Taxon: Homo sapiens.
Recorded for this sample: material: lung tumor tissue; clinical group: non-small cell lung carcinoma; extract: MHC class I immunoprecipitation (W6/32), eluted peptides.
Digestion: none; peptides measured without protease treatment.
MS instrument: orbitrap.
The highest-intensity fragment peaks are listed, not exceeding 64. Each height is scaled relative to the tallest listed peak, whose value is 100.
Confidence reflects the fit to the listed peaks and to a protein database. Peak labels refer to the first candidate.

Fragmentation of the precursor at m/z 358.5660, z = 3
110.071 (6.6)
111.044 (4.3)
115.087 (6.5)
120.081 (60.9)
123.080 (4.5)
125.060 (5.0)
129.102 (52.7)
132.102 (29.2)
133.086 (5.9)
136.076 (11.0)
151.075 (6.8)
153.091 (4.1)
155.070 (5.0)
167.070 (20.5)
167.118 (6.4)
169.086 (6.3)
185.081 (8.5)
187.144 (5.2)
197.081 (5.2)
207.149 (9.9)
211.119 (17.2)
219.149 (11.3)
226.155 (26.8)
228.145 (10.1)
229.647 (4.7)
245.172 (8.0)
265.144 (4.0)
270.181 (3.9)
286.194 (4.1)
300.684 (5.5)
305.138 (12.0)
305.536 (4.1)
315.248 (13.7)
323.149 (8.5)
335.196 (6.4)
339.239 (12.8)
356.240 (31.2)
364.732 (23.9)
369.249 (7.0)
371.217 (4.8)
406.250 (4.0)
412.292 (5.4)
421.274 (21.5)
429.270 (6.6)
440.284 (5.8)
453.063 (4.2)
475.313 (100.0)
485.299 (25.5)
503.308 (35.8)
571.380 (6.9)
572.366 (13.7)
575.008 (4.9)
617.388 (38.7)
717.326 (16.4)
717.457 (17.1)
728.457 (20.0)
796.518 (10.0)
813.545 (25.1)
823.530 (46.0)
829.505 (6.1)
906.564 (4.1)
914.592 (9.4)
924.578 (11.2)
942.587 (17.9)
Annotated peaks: y_1 +I (132.10), y_5 (571.38), y_5++ (286.19), b_2 +AR (228.15), b_3 +K (356.24), b_4 +F (503.31), b_5++ +P (300.68), b_6 +K (728.46), b_6++ (364.73), b_7++ +L (421.27), b_8 +T (942.59), b_2-NH3 (211.12), b_4-H2O (485.30), b_7-H2O (823.53), b_8-H2O (924.58), a_4 (475.31), a_8 (914.59), internal-PKL (339.24), internal-PKLT (440.28), immonium F (120.08)
First choice: ARKFPKLTI (firm, 99%)
Calculated mass: 1072.6757 Da; Precursor mass error: +0.4 ppm; Intensity explained: 53%; Bond coverage: 7 of 8; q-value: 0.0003; Source protein: 3'(2'),5'-bisphosphate nucleotidase 1 (BPNT1, O95861); Position in protein: 63-71; Protein's organism: Homo sapiens; Order not fixed by the main ion series: A1-R2